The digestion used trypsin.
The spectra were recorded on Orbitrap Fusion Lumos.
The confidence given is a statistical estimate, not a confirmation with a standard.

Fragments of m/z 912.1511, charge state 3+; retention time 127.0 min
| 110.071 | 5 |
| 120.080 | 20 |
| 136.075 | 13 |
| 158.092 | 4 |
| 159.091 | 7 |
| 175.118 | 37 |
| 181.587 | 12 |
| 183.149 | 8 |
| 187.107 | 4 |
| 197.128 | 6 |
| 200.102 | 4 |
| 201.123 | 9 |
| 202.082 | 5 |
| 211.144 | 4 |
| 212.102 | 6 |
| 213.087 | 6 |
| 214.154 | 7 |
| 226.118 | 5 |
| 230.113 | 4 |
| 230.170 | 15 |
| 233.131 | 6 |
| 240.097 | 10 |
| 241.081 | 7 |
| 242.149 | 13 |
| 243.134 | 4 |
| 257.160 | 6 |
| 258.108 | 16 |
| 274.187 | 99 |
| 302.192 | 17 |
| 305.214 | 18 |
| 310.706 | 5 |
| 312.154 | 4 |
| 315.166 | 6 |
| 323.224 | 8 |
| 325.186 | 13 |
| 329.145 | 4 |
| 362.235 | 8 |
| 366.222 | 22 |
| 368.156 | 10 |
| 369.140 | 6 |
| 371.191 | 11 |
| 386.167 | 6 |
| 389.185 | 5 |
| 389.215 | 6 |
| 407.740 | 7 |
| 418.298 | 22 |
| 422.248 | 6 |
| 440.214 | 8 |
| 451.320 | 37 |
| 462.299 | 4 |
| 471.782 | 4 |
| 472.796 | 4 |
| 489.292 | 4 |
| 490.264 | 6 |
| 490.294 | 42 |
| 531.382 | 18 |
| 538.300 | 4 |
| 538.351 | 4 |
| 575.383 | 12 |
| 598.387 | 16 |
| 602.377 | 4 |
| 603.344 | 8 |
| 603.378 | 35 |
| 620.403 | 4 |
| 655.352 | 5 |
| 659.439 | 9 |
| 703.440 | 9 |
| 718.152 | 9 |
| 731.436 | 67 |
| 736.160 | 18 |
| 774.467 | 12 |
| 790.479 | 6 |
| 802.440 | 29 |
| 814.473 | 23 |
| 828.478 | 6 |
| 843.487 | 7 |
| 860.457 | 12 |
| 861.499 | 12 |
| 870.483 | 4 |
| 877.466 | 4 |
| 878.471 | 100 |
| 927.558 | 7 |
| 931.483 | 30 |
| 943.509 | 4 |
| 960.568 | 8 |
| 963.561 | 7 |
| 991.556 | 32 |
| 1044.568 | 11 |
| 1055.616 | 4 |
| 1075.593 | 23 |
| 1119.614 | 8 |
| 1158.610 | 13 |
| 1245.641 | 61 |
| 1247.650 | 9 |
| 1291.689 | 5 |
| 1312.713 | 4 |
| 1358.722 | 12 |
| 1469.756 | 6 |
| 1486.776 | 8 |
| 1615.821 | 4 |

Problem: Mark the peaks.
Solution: 158.092 is y1-NH3, 175.118 is y1, 200.102 is internal AQ, 201.123 is internal IS, 202.082 is internal SN, 214.154 is internal QL-CO, 230.113 is internal QE-CO, 240.097 is internal QE-H2O, 242.149 is internal QL, 243.134 is internal LE, 257.160 is y2-NH3, 258.108 is internal QE, 274.187 is y2, 305.214 is intact tag, 315.166 is internal ISN, 329.145 is internal EAQ, 362.235 is b1, 368.156 is internal QEQ-H2O, 371.191 is internal IQE, 386.167 is internal QEQ, 389.185 is internal LQM[+15.9949], 389.215 is y3, 462.299 is a2, 490.264 is y4, 490.294 is b2, 575.383 is a3, 603.344 is y5, 603.378 is b3, 703.440 is a4, 731.436 is b4, 802.440 is y7, 814.473 is b5-CH4SO, 860.457 is b5-H2O, 878.471 is b5, 927.558 is b6-CH4SO, 931.483 is y8, 963.561 is a6, 991.556 is b6, 1044.568 is y9, 1055.616 is b7-CH4SO, 1119.614 is b7, 1158.610 is y10, 1245.641 is y11, 1312.713 is b9-CH4SO, 1358.722 is y12, 1469.756 is y13-NH3, 1486.776 is y13, 1615.821 is y14

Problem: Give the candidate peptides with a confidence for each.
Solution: [+304.2071]-GQLQM[+15.9949]IQEQISNLEAQITDVR (secure, 99%)